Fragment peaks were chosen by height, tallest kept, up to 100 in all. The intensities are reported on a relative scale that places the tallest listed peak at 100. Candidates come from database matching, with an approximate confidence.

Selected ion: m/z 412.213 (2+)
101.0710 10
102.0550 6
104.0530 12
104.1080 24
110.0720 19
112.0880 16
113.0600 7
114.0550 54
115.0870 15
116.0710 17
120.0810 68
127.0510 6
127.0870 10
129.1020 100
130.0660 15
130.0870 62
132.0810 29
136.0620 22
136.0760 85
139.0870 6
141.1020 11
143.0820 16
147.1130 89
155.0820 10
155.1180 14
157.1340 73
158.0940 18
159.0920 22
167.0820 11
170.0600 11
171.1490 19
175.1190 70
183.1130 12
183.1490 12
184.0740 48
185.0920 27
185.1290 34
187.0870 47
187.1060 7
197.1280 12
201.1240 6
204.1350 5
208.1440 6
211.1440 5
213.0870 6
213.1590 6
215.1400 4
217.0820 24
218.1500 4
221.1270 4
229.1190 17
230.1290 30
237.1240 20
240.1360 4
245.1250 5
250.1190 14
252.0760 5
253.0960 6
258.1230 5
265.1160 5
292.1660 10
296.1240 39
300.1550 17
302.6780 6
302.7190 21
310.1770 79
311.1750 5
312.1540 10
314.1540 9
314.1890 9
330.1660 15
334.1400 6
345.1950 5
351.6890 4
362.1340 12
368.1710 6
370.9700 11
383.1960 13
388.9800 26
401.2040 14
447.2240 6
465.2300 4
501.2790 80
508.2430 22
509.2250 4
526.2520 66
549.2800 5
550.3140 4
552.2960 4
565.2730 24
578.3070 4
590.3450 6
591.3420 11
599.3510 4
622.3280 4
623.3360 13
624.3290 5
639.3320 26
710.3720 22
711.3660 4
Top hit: [Acetyl]-AALDTYK
Estimated confidence: 99%
Modifications: acetylation on the N-terminus; Intensity explained: 36%; Bond coverage: 5 of 6; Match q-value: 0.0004; Source protein: Multisynthetase complex auxiliary component p43 (NCU06307, Q7SAC3); Location: 2-8; Organism: Neurospora crassa; Measured neutral mass: 822.411 Da
Peak assignments: {"147.11": "y1", "310.18": "y2", "526.25": "y4", "639.33": "y5", "710.37": "y6", "114.06": "b1", "185.09": "b2", "129.10": "y1-H2O", "130.09": "y1-NH3", "292.17": "y2-H2O", "508.24": "y4-H2O", "509.23": "y4-NH3", "167.08": "b2-H2O", "300.16": "int(ALD)", "312.15": "int(LDT-H2O)", "330.17": "int(LDT)", "401.20": "int(ALDT)", "136.08": "Imm-Y"}

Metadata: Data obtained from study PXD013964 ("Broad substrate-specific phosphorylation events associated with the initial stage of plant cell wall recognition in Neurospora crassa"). Organism: Neurospora crassa. Sample details: strain: FGSC 2489; genotype: wild type; medium: Vogel's salts, pre-grown on 2% sucrose; treatment: glucomannodextrins; dose: 2 mM; time: 2 minute; extract: IMAC phosphopeptide enrichment. Enzyme: trypsin. Instrument for these spectra: Q Exactive.